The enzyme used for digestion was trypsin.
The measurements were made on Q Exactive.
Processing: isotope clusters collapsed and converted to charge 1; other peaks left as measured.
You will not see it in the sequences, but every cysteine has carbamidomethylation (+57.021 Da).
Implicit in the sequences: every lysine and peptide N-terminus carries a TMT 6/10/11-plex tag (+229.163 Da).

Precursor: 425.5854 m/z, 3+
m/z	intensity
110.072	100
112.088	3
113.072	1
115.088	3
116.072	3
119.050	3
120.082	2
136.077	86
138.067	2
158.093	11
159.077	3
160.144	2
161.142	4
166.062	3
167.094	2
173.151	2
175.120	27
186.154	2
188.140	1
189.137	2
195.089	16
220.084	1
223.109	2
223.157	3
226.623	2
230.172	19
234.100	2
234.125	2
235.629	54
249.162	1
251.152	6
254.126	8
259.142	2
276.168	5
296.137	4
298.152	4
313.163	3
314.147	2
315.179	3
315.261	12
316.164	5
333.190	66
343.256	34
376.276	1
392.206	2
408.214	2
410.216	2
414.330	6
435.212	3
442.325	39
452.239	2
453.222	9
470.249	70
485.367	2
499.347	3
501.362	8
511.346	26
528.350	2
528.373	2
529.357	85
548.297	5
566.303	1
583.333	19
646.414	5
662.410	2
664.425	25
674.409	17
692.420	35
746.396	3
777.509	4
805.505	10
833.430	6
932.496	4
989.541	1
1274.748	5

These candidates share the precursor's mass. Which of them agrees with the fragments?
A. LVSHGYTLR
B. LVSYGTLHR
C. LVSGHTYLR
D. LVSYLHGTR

D

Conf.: 99%
Matched peaks:
175.120  y1
276.168  y2
333.190  y3
470.249  y4
235.629  y4²⁺
583.333  y5
746.396  y6
833.430  y7
932.496  y8
343.256  b1
442.325  b2
529.357  b3
692.420  b4
805.505  b5
158.093  y1-NH3
259.142  y2-NH3
315.179  y3-H2O
316.164  y3-NH3
452.239  y4-H2O
453.222  y4-NH3
226.623  y4-H2O²⁺
566.303  y5-NH3
408.214  y7-H2O²⁺
511.346  b3-H2O
674.409  b4-H2O
315.261  a1
414.330  a2
501.362  a3
664.425  a4
777.509  a5
1274.748  p
159.077  GT internal
167.094  HG-CO internal
195.089  HG internal
223.157  LH-CO internal
251.152  LH internal
296.137  HGT internal
110.072  Imm-H
112.088  Imm-R-NH3
136.077  Imm-Y
230.172  tag ion